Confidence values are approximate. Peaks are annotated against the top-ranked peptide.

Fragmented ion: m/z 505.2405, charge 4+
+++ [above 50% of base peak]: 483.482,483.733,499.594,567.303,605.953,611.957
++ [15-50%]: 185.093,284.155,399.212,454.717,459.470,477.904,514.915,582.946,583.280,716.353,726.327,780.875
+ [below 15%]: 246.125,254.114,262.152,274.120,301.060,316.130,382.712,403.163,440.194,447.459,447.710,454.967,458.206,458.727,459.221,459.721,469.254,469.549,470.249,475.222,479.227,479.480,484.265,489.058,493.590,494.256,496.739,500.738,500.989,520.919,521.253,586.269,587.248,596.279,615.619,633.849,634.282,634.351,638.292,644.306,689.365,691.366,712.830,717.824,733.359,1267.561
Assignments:
y2 +SR	262.152
y3 +H	399.212
y4 +A	470.249
y5 +P	567.303
y5²⁺	284.155
y7²⁺ +WY	458.727
y11²⁺	716.353
y11³⁺	477.904
y12²⁺ +E	780.875
y12³⁺	520.919
y13³⁺ +W	582.946
y14³⁺ +S	611.957
y14⁴⁺	459.221
y15³⁺ +P	644.306
y15⁴⁺	483.482
b2 +SP	185.093
b4 +SW	458.206
b5 +E	587.248
b11²⁺	726.327
b14³⁺ +PAH	586.269
b3-H2O	254.114
b4-H2O	440.194
p-H2O⁴⁺	500.738
p-NH3⁴⁺	500.989
int SW-CO	246.125
int SW	274.120
int WE	316.130
int SWE	403.163
y14⁴⁺ 13C	459.470
y14⁴⁺ 13C2	459.721
y15⁴⁺ 13C	483.733
y12³⁺ 13C	521.253
y13³⁺ 13C	583.280
Shortlist:
#1 SPSWEPFRDWYPAHSR (confidence 0.99)
Elemental formula: C94H124N26O25
Precursor error: +4.8 ppm
Share of listed intensity explained: 70%
Bond coverage: 10 of 15
Source protein: Heat shock protein beta-1 (Hspb1, P14602)
Species: Mus musculus
Order taken from the database: P6-D9, W10-Y11, S15-R16

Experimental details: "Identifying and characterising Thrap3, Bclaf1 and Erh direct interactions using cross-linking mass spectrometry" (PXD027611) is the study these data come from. Sample: Mus musculus. Endogenous BAF complex was immunoprecipitated with an anti-Arid1a antibody from mouse embryonic stem cell nuclear extracts and cross-linked on beads with the MS-cleavable cross-linker DSSO to map protein interaction surfaces. Several independent cross-linking experiments were analysed, revealing cross-links among co-purifying Thrap3, Bclaf1 and Erh. The sample: strain: mouse embryonic stem cells; material: nuclear extract; treatment: DSSO cross-linking; extract: anti-ARID1A immunoprecipitation, high-pH reversed-phase fractionated. The protein sample was treated with trypsin for digestion. Instrument = Orbitrap Fusion Lumos; fragmentation = CID.